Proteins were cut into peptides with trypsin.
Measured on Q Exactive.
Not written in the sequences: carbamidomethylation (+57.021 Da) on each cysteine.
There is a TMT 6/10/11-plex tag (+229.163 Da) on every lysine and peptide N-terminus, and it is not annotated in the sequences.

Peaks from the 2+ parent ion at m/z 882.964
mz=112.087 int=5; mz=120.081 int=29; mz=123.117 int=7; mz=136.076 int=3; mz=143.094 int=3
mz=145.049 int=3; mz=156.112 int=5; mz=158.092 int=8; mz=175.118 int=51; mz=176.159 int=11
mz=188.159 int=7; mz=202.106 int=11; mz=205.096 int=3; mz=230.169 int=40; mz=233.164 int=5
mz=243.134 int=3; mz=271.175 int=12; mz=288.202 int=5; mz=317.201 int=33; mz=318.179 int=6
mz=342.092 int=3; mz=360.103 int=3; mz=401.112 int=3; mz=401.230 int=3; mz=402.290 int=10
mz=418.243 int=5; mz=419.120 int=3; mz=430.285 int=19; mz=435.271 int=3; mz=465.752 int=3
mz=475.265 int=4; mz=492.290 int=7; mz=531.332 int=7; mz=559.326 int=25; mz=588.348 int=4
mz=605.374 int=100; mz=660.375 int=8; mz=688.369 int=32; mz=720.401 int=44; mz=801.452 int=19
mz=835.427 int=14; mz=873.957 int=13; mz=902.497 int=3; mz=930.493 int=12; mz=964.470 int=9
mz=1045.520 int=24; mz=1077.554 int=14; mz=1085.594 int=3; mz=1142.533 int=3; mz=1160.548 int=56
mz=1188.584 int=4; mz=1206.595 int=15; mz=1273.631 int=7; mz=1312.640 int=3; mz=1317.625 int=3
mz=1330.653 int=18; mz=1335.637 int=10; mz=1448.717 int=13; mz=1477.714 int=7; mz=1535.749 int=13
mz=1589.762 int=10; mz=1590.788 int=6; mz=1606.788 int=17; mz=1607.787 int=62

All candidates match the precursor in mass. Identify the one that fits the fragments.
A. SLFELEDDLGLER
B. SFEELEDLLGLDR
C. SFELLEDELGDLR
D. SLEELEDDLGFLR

Best fit: D

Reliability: 99%
Annotated peaks: 112.087 Imm-R-NH3; 120.081 Imm-F; 158.092 y1-NH3+; 175.118 y1+; 205.096 GF internal; 230.169 intact tag; 243.134 LE internal; 271.175 y2-NH3+; 288.202 y2+; 317.201 b1+; 318.179 LGF internal; 342.092 EDD-H2O internal; 360.103 EDD internal; 402.290 a2+; 418.243 y3-NH3+; 430.285 b2+; 435.271 y3+; 475.265 y4-NH3+; 492.290 y4+; 531.332 a3+; 559.326 b3+; 588.348 y5-NH3+; 605.374 y5+; 660.375 a4+; 688.369 b4+; 720.401 y6+; 801.452 b5+; 835.427 y7+; 873.957 prec-H2O++; 902.497 a6+; 930.493 b6+; 964.470 y8+; 1045.520 b7+; 1077.554 y9+; 1142.533 b8-H2O+; 1160.548 b8+; 1188.584 y10-H2O+; 1206.595 y10+; 1273.631 b9+; 1312.640 b10-H2O+; 1317.625 y11-H2O+; 1330.653 b10+; 1335.637 y11+; 1448.717 y12+; 1477.714 b11+